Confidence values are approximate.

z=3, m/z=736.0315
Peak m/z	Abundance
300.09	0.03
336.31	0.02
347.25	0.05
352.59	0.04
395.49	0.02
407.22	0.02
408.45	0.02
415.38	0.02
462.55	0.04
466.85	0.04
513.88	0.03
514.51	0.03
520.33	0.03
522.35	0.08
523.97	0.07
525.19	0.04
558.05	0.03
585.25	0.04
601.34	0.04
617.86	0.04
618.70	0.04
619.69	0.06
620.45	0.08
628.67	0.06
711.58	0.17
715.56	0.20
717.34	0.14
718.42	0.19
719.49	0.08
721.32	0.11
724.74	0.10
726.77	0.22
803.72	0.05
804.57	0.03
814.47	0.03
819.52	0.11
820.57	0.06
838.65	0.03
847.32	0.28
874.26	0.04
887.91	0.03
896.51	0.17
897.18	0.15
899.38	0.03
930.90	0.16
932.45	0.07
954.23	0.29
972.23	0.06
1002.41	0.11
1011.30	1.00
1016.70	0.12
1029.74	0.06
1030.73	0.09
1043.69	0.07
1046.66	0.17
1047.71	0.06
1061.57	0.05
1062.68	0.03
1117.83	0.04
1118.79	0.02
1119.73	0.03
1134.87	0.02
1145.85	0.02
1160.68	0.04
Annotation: {"347.25": "y(3) +TVK", "819.52": "y(7)", "1046.66": "y(9) +NI", "523.97": "y(9) 2+", "1145.85": "y(10) +V", "803.72": "y(14) 2+", "847.32": "y(15) 2+ +S", "896.51": "y(16) 2+ +V", "954.23": "y(17) 2+ +D", "1011.30": "y(18) 2+ +N", "300.09": "b(2) +[+57.0215]-KN", "415.38": "b(3) +D", "514.51": "b(4) +V", "601.34": "b(5) +S", "1061.57": "b(9)", "1160.68": "b(10) +V", "930.90": "b(16) 2+", "1030.73": "b(18) 2+ +TV", "814.47": "b(7)-NH3", "820.57": "y(7) isotope", "1047.71": "y(9) isotope", "1062.68": "b(9) isotope"}
Best match: [+57.0215]-KNDVSETETVNIDNKDTVK
ID confidence: more likely than not, 75%
Lower-ranked matches: K[+57.0215]NDVSETETVNIDNKDTVK (less likely, 10%)
Too few site-determining ions to place the modification firmly.
Source protein: Uncharacterized protein (NWMN_1631, A0A0H3KH29)
Protein positions: 367-385
Organism: Staphylococcus aureus
Precursor neutral mass: 2205.073 Da

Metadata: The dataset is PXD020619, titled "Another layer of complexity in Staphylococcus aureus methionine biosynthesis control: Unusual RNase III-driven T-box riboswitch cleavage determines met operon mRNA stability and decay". The analysed material came from Staphylococcus aureus subsp. aureus str. Newman. Conditions of this sample: strain: Newman; material: cells; medium: chemically defined medium without methionine; treatment: methionine addition after methionine deprivation; dose: 10 mM methionine. The protease used was trypsin. Low-resolution MS/MS; allow 0.5 m/z on fragment masses.